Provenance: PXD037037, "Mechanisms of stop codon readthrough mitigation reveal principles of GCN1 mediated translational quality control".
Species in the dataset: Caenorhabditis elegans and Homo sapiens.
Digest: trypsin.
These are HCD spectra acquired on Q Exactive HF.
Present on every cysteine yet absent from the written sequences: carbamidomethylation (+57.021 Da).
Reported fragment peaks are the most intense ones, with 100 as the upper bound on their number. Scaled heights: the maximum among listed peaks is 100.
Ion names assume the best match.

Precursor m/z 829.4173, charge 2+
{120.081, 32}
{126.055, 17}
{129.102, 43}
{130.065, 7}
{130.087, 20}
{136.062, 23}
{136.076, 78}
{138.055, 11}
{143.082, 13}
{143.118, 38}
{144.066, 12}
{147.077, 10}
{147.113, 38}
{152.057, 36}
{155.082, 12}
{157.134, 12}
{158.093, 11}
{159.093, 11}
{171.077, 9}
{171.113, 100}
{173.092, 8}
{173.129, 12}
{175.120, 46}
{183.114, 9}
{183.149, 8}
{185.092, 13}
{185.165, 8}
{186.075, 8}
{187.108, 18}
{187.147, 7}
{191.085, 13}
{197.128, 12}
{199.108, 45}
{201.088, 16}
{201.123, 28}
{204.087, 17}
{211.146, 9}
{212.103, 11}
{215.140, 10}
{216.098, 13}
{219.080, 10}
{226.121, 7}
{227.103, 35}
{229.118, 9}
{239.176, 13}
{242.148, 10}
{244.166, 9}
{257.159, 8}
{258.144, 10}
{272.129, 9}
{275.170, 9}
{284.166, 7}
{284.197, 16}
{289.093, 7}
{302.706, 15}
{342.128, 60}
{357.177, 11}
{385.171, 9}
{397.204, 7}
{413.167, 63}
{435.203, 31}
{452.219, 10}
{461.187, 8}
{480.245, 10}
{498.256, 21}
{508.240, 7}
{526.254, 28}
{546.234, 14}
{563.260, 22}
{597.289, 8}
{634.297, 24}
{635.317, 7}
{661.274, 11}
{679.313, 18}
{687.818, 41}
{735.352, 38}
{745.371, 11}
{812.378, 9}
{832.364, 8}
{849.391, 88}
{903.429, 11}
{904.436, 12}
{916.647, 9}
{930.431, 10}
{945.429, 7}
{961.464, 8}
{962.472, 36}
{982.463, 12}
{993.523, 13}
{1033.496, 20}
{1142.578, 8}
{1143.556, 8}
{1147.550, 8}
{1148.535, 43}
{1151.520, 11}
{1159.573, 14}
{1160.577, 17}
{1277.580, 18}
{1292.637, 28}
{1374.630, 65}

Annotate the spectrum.
y1+: 147.113
y2+: 275.170
y3+: 435.203
y4+: 563.260
y5+: 634.297
y6+: 735.352
y7+: 849.391
y8+: 962.472
y10+: 1148.535
y11+: 1277.580
y12+: 1374.630
y12++: 687.818
b2+: 171.113
b3+: 284.197
y1-H2O+: 129.102
y1-NH3+: 130.087
y2-H2O+: 257.159
y2-NH3+: 258.144
y4-NH3+: 546.234
y7-NH3+: 832.364
y12-NH3++: 679.313
a2+: 143.118
internal PED: 342.128
internal PEDA: 413.167
internal PEDAI: 526.254

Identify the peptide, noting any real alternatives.
VALPEDAINTAQCQK (confidence 0.99)

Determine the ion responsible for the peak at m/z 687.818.
The peak at m/z 687.818 belongs to y12++, i.e. the last 12 residues (PEDAINTAQCQK), charge 2+.

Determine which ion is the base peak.
The annotation at m/z 171.113 is b2+, which stands for the first 2 residues (VA), charge 1+.